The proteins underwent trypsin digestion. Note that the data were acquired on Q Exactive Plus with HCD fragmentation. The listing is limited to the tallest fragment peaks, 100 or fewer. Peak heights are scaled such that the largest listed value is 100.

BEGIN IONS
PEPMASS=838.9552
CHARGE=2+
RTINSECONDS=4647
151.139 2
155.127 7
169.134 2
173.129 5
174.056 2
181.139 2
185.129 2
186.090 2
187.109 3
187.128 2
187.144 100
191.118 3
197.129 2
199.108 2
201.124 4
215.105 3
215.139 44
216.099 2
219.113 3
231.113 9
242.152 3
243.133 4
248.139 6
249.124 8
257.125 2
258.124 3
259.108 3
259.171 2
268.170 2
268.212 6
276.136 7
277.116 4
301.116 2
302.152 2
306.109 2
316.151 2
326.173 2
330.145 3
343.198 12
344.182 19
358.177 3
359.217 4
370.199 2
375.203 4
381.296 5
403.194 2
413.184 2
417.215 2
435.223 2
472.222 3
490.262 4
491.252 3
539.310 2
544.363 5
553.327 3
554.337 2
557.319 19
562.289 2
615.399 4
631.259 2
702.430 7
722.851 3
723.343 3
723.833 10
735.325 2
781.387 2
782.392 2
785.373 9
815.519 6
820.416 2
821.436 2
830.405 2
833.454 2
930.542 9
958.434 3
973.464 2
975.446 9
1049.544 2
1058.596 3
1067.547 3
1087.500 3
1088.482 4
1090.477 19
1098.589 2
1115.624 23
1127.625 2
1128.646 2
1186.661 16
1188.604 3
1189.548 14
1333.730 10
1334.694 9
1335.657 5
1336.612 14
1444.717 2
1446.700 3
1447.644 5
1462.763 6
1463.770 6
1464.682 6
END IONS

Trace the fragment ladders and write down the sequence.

Precursor at m/z 838.9552 and 2+, hence neutral mass 1675.896 Da.

y series, read from the C-terminus, beginning at water plus a proton (19.018):
y1 155.127: +136.109 = K(+8.01)
y2 268.212: +113.085 = L/I
y3 381.296: +113.084 = L/I
y4 544.363: +163.067 = Y
y5 615.399: +71.036 = A
y6 702.430: +87.031 = S
y7 815.519: +113.089 = L/I
y8 930.542: +115.023 = D
y9 1058.596: +128.054 = Q
y10 1115.624: +57.028 = G
y11 1186.661: +71.037 = A
y12 1333.730: +147.069 = F
y13 1462.763: +129.033 = E
Mass difference, last y ion to MH+: 214.14 = a gap that fits L/I + T (order open)

b series (read from the N-terminus; start 1.007, a proton):
b2 215.139: +214.132 = a gap that fits L/I + T (order open)
b3 344.182: +129.043 = E
b4 491.252: +147.070 = F
b5 562.289: +71.037 = A

That gives {214.132}EFAGQDLSAYLLK[Label:13C(6)15N(2)]; these steps do not settle the rest. Each L may be isoleucine.

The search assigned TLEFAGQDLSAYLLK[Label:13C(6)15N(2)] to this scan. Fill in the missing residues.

214.132 Da is TL, whose residues add up to 214.132.
Peptide mass: 1675.891 Da (calculated).

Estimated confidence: very high, 99%
Assignments:
187.144  a2
215.139  b2
1115.624  y10
344.182  b3
1186.661  y11
1333.730  y12
930.542  y8
702.430  y6
155.127  y1
276.136  FAG internal
815.519  y7
1463.770  y13 isotope
1462.763  y13
268.212  y2
544.363  y4
381.296  y3
173.129  LS-28 internal
615.399  y5
243.133  LE internal
201.124  LS internal
219.113  FA internal
491.252  b4
1058.596  y9
191.118  FA-28 internal
197.129  b2-18
257.125  AGQ internal
326.173  b3-18
435.223  LSAY internal
301.116  GQD internal
186.090  GQ internal
316.151  DLS internal
1098.589  y10-17
562.289  b5